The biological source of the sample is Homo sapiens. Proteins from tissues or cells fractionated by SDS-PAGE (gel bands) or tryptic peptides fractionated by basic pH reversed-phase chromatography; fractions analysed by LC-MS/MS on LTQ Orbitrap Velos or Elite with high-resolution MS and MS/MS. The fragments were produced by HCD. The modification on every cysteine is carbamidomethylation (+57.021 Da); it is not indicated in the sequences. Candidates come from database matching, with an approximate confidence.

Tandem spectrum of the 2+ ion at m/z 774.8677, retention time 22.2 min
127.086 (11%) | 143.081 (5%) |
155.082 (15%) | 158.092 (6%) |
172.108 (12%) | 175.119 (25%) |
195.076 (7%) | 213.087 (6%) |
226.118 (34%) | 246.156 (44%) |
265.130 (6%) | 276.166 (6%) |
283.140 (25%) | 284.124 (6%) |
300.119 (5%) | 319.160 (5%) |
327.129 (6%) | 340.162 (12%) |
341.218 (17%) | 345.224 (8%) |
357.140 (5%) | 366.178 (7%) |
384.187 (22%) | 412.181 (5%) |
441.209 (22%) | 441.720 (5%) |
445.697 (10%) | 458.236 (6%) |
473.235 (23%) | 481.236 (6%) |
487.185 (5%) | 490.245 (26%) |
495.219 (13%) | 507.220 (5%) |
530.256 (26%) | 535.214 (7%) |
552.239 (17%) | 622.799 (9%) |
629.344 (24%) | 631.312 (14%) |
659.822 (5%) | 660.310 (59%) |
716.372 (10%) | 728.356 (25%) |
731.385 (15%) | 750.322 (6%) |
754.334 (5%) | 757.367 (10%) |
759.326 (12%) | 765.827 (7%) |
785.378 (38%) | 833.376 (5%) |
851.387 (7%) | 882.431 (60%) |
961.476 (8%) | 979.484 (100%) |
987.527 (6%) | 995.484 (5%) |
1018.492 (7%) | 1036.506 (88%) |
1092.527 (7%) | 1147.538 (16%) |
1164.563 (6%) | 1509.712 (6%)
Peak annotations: 319.160 -> y(3), 473.235 -> y(5), 530.256 -> y(6), 728.356 -> y(8), 785.378 -> y(9), 882.431 -> y(10), 441.720 -> y(10)^2+, 979.484 -> y(11), 490.245 -> y(11)^2+, 1036.506 -> y(12), 1164.563 -> y(13), 659.822 -> y(15)^2+, 384.187 -> y(9)-H2O^2+, 961.476 -> y(11)-H2O, 481.236 -> y(11)-H2O^2+, 1018.492 -> y(12)-H2O, 1147.538 -> y(13)-NH3, 622.799 -> y(14)-NH3^2+, 213.087 -> b(2)-H2O, 495.219 -> b(5)-H2O, 552.239 -> b(6)-H2O, 127.086 -> internal-GP-CO, 155.082 -> internal-GP, 226.118 -> internal-PQ, 283.140 -> internal-GPQ, 327.129 -> internal-PGGD, 340.162 -> internal-GPQG
Likeliest peptide: ETGPQGPPGPTGPGGDK [99%]
PTMs: none | Molecular formula: C65H101N19O25 | Theoretical neutral mass: 1547.7216 Da | Explained intensity: 59% | Protein match: Collagen alpha-1(III) chain (COL3A1, P02461) | Residues: 613-629 | Observed mass: 1547.721 Da | Residues the ladder does not order: E1-T2, G3-P4, P10-T11, P13-G14, G15-K17